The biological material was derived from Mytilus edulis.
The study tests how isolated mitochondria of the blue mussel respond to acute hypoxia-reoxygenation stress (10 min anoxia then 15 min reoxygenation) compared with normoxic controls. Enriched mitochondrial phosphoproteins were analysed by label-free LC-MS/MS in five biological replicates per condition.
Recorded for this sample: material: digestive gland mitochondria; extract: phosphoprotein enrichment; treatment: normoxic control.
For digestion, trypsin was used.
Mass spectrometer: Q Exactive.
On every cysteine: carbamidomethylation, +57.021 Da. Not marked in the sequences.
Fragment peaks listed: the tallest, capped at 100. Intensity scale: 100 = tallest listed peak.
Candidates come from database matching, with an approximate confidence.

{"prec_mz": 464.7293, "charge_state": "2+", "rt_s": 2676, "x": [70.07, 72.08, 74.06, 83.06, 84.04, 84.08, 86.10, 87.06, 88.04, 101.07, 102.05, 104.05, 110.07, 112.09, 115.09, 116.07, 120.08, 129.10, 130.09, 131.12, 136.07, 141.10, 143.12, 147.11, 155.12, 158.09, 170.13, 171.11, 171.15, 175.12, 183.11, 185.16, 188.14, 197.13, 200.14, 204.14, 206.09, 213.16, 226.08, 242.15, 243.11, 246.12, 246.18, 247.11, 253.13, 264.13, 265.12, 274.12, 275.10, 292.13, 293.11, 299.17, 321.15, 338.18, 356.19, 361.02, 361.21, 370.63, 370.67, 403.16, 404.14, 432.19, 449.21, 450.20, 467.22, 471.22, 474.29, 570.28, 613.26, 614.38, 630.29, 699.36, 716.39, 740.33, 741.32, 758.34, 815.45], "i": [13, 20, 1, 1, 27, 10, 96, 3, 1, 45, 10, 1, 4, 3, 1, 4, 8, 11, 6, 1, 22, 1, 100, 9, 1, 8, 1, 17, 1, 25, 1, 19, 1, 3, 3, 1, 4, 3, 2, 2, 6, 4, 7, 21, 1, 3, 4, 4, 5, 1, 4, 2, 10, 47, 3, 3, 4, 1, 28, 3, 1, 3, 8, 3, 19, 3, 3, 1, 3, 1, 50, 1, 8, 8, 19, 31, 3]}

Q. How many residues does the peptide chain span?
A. 7 residues long.

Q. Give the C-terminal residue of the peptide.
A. R, arginine.

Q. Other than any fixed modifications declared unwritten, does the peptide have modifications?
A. Negative.

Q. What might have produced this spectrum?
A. GLQYEYR
Confidence: 99%

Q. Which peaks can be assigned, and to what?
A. 84.04 immonium E-H2O, 86.10 immonium L/I, 101.07 immonium Q, 102.05 immonium E, 112.09 immonium R-NH3, 136.07 immonium Y, 143.12 a2, 158.09 y1-NH3, 171.11 b2, 175.12 y1, 242.15 LQ internal, 264.13 QY-CO internal, 265.12 YE-CO internal, 275.10 YE-H2O internal, 292.13 QY internal, 293.11 YE internal, 299.17 b3, 321.15 y2-NH3, 338.18 y2, 370.67 y5-H2O++, 449.21 y3-H2O, 450.20 y3-NH3, 467.22 y3, 613.26 y4-NH3, 630.29 y4, 740.33 y5-H2O, 741.32 y5-NH3, 758.34 y5

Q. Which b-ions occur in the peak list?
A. b2 and b3.

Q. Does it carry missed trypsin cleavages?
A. Count: 0.

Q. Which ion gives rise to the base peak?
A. Ion: a2. m/z: 143.12. Corresponds to the first 2 residues (GL), charge 1+, minus CO.